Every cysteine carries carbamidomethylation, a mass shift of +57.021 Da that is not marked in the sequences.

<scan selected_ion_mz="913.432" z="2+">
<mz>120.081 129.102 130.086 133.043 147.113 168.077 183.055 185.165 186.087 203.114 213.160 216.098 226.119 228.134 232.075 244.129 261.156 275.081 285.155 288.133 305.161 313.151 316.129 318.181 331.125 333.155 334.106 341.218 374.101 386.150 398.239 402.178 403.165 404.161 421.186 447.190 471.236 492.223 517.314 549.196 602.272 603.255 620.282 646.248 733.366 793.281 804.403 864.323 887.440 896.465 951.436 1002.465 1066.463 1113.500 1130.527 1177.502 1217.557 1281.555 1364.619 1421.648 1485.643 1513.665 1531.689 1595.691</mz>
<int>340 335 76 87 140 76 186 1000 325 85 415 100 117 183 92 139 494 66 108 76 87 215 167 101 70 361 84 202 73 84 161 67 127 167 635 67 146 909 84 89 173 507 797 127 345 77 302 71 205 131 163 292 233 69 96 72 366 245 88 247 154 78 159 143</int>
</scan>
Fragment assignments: y1 (147.113), y2 (261.156), y3 (421.186), y4 (492.223), y5 (620.282), y6 (733.366), y7 (804.403), y8 (951.436), y9 (1066.463), y11 (1281.555), y13 (1485.643), b2 (213.160), b3 (341.218), b4 (398.239), y1-H2O (129.102), y1-NH3 (130.086), y2-NH3 (244.129), y3-NH3 (404.161), y5-NH3 (603.255), y8-CH4SO (887.440), y9-CH4SO (1002.465), y10-CH4SO (1130.527), y10-NH3 (1177.502), y11-CH4SO (1217.557), y12-CH4SO (1364.619), y13-CH4SO (1421.648), y14-H2O (1595.691), a2 (185.165), int QG (186.087), int SQ (216.098), int VQ (228.134), int AC (232.075), int CN (275.081), int VQG (285.155), int SQD (331.125), int QGF (333.155), int DM[+15.9949]A (334.106), int DM[+15.9949]AI (447.190), imm. F (120.081), imm. C(cam) (133.043)
Peptide: LVQGFSQDM[+15.9949]AIQACNK 0.99
Molecular formula: C76H124N22O26S2
Explained intensity: 80%
Cleavages seen: 13 of 15
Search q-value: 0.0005
Neutral mass: 1824.849 Da
Residues whose order the peaks leave open: L1-V2, S6-Q7

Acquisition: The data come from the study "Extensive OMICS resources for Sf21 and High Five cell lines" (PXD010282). The study covers Spodoptera frugiperda and Trichoplusia ni. The sample: strain: Sf21; material: cells; extract: tryptic peptides, high pH reversed-phase prefractionated; method: MaxQuant Andromeda peak list, HCD FTMS. Digestion enzyme: trypsin. Charge deconvolution was applied to those fragments whose charge was readable.